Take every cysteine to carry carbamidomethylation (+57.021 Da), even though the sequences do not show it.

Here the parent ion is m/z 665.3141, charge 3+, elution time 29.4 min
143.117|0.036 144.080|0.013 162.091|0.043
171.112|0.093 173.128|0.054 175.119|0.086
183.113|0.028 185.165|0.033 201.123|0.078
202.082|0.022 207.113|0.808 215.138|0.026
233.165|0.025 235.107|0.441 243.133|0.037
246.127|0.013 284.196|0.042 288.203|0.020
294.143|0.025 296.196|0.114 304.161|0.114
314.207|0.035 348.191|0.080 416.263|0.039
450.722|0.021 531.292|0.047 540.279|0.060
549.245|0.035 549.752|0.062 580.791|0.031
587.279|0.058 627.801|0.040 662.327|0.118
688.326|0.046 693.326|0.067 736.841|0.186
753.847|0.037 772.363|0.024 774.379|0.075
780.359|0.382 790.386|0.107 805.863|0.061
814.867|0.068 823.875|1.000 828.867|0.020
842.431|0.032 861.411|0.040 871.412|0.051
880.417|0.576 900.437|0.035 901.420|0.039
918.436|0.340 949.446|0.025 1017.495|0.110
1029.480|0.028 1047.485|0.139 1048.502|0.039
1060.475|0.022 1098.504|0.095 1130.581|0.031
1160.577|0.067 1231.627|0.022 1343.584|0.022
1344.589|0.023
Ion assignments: 175.12 (y1) | 207.11 (a2) | 235.11 (b2) | 294.14 (y5^2) | 304.16 (y2) | 348.19 (b3) | 549.75 (y10^2) | 587.28 (y5) | 627.80 (y11^2) | 688.33 (y6) | 693.33 (y12^2) | 736.84 (y13^2) | 772.36 (b15-H2O^2) | 780.36 (y14^2) | 814.87 (y15-H2O^2) | 823.88 (y15^2) | 871.41 (y16-H2O^2) | 880.42 (y16^2) | 1098.50 (y10)
First choice: SFLSSSMRPPSETPGEER (very high, 99%)
PTMs: none; Chemical formula: C83H132N24O31S; Cleavages seen: 11 of 17; Taxon: Nezara viridula; Precursor neutral mass: 1992.920 Da; Order taken from the database: S1-F2, P9-E12, P14-E16
Probably co-isolated: VTIVGSPESQWK (2+, m/z 665.85): 201.12 (b2) | 314.21 (b3) | 774.38 (y6) | 861.41 (y7) | 918.44 (y8) | 1017.50 (y9) | 1130.58 (y10) | 1231.63 (y11)

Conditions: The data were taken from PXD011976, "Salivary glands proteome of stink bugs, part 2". The sample under study is from Nezara viridula. Conditions of this sample: material: salivary glands; sex and stage: mature female; extract: soluble protein extract, trypsin digest. The digestion used trypsin. Mass spectrometer used: Q Exactive Plus.